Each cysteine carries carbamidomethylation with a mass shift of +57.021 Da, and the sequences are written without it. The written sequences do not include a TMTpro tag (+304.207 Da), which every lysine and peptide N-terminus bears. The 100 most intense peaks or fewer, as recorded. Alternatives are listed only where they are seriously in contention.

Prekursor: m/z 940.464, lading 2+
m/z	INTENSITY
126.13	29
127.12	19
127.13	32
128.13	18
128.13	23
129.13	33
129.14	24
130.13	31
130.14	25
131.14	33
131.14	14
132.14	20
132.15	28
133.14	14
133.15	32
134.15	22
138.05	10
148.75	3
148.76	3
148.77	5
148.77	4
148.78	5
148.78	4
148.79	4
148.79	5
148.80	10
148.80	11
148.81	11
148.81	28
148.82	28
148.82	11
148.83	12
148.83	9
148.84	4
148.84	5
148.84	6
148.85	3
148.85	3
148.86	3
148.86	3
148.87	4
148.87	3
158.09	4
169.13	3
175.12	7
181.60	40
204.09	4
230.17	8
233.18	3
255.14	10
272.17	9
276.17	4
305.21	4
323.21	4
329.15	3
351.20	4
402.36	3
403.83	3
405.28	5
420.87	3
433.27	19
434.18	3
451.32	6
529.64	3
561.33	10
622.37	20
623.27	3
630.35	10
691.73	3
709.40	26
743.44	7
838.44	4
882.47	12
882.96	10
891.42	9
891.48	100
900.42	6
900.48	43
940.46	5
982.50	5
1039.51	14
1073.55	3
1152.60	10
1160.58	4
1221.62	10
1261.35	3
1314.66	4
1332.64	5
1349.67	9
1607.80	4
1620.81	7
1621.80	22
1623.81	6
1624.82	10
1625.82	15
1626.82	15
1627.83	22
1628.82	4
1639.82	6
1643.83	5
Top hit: QQS[Phospho]LGGSESPGPVPR
P(correct): 99%
Modified residues: phosphorylation on S3; Elemental formula: C70[13C]7H128N21[15N]2O29P; Calculated monoisotopic mass: 1878.9161 Da; Intensity explained: 59%; Protein: FHF complex subunit HOOK-interacting protein 1B (Fhip1b, Q3U2I3); Taxon: Mus musculus; Observed mass: 1878.913 Da; Order not fixed by the main ion series: G6-S7, P10-V13
Annotated peaks:
- 126.13: tag reporter
- 127.12: tag reporter
- 127.13: tag reporter
- 128.13: tag reporter
- 128.13: tag reporter
- 129.13: tag reporter
- 129.14: tag reporter
- 130.13: tag reporter
- 130.14: tag reporter
- 131.14: tag reporter
- 131.14: tag reporter
- 132.14: tag reporter
- 132.15: tag reporter
- 133.14: tag reporter
- 133.15: tag reporter
- 134.15: tag reporter
- 158.09: y1-17
- 175.12: y1
- 255.14: y2-17
- 272.17: y2
- 305.21: tag ion
- 351.20: internal-PGPV
- 405.28: a1
- 433.27: b1
- 561.33: b2
- 622.37: y6
- 630.35: b3-98
- 709.40: y7
- 743.44: b4-98
- 838.44: y8
- 891.48: prec-98^2
- 940.46: prec^2
- 982.50: y10
- 1039.51: y11
- 1073.55: b8-98
- 1152.60: y12
- 1160.58: b9-98
- 1221.62: y13-98
- 1314.66: b11-98
- 1349.67: y14-98

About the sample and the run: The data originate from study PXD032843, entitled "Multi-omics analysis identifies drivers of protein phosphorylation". The sample is from Mus musculus. The peptides result from digestion with trypsin. MS2 fragmentation method: HCD.